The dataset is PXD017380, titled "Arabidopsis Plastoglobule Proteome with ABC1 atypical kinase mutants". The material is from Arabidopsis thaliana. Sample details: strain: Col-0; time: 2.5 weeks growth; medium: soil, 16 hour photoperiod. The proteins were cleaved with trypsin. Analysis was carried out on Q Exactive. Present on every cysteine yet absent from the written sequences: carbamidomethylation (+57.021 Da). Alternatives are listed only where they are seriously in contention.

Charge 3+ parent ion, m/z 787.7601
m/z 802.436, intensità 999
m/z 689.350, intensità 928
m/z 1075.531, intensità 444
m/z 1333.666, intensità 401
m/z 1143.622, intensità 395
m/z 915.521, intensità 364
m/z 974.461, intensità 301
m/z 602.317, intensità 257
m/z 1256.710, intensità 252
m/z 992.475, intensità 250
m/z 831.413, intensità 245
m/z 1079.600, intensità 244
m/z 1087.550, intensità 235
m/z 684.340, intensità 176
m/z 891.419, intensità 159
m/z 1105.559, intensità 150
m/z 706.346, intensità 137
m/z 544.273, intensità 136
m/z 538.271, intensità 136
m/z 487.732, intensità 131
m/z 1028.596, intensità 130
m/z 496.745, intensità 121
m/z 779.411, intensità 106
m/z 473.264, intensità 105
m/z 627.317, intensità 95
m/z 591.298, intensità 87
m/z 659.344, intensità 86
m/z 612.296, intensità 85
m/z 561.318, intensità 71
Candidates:
  TVVDQYGQTILDLLLSETQPK (prob. 99%)
Modifications: none | Formula: C105H173N25O36 | Precursor mass error: +4.6 ppm | Explained intensity: 69% | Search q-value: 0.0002 | Order not shown by the fragments: T1-Y6, G7-Q8, E17-K21
What each peak is: 602.317 (y(5)), 689.350 (y(6)), 706.346 (b(6)), 802.436 (y(7)), 891.419 (b(8)), 915.521 (y(8)), 974.461 (b(9)-18), 992.475 (b(9)), 1028.596 (y(9)), 1087.550 (b(10)-18), 1105.559 (b(10)), 1143.622 (y(10)), 1256.710 (y(11)), 1333.666 (b(12))